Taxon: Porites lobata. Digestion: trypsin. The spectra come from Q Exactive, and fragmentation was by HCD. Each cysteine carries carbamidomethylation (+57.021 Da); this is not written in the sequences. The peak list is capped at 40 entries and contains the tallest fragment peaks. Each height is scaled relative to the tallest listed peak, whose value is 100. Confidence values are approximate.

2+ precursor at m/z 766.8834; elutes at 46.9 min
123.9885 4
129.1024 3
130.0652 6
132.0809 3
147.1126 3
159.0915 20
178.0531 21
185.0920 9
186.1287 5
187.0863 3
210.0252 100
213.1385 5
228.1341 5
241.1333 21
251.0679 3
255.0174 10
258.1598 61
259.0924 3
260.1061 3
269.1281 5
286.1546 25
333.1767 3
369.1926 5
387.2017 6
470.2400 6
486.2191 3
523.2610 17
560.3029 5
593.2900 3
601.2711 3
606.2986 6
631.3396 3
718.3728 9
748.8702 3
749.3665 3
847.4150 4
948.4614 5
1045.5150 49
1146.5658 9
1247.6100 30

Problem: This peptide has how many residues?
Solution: 15 residues.

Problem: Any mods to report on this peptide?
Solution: Negative.

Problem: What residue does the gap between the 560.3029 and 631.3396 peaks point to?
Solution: Difference 71.0367, in line with alanine (A) (residue mass 71.0371).

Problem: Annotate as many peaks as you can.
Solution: y1 (147.1126), y3 (333.1767), y6 (560.3029), y7 (631.3396), y8 (718.3728), y9 (847.4150), y10 (948.4614), y11 (1045.5150), y11++ (523.2610), y12 (1146.5658), y13 (1247.6100), b2 (286.1546), b3 (387.2017), y1-H2O (129.1024), b3-H2O (369.1926), b4-H2O (470.2400), a2 (258.1598), GGL internal (228.1341), PTESA internal (486.2191), imm(W) (159.0915)

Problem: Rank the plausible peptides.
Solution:
- WVTTPTESAGGLGEK | 99%

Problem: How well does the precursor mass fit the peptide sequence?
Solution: Calculated m/z 766.8832 implies an error of +0.3 ppm.

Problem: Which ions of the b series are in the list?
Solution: b2 and b3.